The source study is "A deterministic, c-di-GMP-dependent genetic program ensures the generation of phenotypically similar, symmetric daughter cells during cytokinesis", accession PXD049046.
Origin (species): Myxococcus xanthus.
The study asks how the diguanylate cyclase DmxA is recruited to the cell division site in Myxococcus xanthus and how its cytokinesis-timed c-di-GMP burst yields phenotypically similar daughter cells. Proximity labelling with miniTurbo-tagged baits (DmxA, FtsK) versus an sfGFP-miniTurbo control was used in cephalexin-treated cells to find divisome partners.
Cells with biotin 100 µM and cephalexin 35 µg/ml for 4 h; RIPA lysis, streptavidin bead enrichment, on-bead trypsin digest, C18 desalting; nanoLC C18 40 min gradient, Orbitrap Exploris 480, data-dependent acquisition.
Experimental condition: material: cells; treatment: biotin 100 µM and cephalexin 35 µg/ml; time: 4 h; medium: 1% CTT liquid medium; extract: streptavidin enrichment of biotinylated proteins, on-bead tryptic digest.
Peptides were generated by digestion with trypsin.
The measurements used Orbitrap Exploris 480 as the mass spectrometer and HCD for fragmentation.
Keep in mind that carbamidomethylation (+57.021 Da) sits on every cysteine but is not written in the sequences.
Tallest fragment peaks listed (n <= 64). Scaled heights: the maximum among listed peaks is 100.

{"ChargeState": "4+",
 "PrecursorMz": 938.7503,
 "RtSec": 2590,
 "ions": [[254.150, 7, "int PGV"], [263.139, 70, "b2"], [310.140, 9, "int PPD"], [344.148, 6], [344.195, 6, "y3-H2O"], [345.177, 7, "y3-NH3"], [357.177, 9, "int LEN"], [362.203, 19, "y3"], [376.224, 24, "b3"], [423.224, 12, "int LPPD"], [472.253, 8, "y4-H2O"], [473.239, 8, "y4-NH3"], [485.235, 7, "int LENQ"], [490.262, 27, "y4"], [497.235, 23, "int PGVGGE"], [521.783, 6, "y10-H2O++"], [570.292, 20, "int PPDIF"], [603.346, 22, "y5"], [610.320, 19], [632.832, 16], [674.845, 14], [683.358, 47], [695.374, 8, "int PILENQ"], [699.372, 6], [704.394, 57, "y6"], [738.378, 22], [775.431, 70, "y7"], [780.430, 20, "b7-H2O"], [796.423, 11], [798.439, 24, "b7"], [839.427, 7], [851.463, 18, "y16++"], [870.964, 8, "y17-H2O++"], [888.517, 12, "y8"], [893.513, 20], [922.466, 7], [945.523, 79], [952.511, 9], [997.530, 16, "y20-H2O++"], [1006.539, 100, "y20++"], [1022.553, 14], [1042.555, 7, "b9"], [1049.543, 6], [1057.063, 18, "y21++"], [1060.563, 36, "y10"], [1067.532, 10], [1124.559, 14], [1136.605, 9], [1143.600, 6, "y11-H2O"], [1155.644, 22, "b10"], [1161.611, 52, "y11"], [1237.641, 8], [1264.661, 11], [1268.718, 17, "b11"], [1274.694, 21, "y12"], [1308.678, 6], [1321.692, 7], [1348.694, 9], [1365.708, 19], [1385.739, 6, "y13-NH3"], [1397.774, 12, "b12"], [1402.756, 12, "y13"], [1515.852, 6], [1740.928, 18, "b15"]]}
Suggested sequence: YVLPPDIFPILENQTPGVGGEIQLTDGLATLQQSK, firm, 99%
Chemical formula: C170H271N41O54 | Calculated mass: 3750.9720 Da | Precursor mass error: +0.0 ppm | Share of listed intensity explained: 69% | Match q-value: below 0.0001 | Neutral mass: 3750.972 Da | Order not fixed by the main ion series: Y1-V2, P4-I7, F8-P9, N13-Q14, P16-G19, G20-I22, D26-G27, Q33-K35